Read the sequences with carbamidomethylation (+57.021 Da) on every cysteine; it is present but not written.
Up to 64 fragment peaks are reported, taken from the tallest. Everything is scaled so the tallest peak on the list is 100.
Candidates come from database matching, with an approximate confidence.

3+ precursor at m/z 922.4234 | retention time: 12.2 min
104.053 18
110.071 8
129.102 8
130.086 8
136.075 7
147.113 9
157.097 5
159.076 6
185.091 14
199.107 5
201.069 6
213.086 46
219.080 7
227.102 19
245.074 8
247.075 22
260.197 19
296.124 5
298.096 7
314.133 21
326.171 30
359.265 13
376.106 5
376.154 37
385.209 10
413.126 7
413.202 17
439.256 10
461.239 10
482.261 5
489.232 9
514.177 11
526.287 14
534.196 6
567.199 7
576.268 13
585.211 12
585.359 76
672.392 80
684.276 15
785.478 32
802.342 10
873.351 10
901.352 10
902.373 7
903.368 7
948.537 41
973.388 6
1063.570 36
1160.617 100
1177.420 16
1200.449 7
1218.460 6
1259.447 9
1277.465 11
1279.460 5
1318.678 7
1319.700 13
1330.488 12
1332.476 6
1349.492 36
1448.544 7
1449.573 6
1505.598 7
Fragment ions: y1 = 147.11, y2 = 260.20, y3 = 359.27, y5 = 585.36, y6 = 672.39, y7 = 785.48, y8 = 948.54, y9 = 1063.57, y10 = 1160.62, y12 = 1318.68, b2 = 247.08, b8 = 901.35, b11 = 1277.47, y1-H2O = 129.10, y1-NH3 = 130.09, b11-H2O = 1259.45, b12-H2O = 1330.49, a2 = 219.08, int VG = 157.10, int TG = 159.08, int SP = 185.09, int TP = 199.11, int PD = 213.09, int PE = 227.10, int DE = 245.07, int TPD-H2O = 296.12, int HC = 298.10, int TPD = 314.13, int PEV = 326.17, int HCD = 413.13, int SPEV = 413.20, int PEVL = 439.26, int YISP = 461.24, int PDYI = 489.23, int PDYIS = 576.27, M immonium = 104.05, H immonium = 110.07, Y immonium = 136.08
Peptide call: MDETGMVHCDTAVGTPDYISPEVLK (99%)
Modifications: only the fixed ones; Elemental formula: C117H185N29O42S3; Precursor error: +3.2 ppm; Bond coverage: 13 of 24; Order not fixed by the main ion series: M1-D2, E3-H8, C9-T11, A12-V13, G14-T15, P21-E22

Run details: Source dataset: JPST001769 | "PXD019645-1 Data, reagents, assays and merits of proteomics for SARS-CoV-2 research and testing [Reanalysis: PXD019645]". Digest: trypsin. Instrument = Orbitrap Fusion Lumos.